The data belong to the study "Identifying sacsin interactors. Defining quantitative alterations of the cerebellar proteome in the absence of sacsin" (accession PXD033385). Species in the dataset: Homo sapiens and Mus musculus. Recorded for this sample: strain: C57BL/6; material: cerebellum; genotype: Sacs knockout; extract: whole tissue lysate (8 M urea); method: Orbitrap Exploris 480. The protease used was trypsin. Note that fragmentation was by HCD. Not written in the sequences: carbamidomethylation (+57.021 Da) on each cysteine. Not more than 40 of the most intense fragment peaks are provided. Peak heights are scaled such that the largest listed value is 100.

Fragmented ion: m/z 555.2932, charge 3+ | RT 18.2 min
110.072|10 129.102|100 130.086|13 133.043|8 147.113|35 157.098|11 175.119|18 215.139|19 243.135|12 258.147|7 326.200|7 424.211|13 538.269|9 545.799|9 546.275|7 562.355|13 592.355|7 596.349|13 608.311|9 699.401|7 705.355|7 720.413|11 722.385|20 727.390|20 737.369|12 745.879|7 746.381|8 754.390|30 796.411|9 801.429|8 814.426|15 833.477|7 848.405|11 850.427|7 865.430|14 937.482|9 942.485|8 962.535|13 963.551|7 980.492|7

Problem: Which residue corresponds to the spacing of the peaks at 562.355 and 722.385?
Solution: A gap of 160.030 fits cysteine (C) with carbamidomethylation, residue mass 160.031.

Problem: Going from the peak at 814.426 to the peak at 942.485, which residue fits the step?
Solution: The spacing of 128.059 matches glutamine (Q), whose residue mass is 128.059.

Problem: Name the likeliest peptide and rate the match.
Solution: GVVRPSMSQCSSLKK
Match confidence: 0.99

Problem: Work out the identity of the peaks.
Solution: 147.113 = y1, 562.355 = y5, 722.385 = y6, 937.482 = y8, 754.390 = y13++, 157.098 = b2, 596.349 = b6, 727.390 = b7, 814.426 = b8, 942.485 = b9, 130.086 = y1-NH3, 705.355 = y6-NH3, 745.879 = y13-NH3++, 796.411 = b8-H2O, 129.102 = a2, 699.401 = a7, 133.043 = immonium C(cam), 746.381 = y13-NH3++ iso1

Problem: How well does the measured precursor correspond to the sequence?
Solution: We calculate m/z 555.2921, so the error is +1.9 ppm.

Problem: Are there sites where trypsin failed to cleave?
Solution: Cleavage was missed after K14, for a total of 1.

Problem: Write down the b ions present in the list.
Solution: b2, b6, b7, b8 and b9.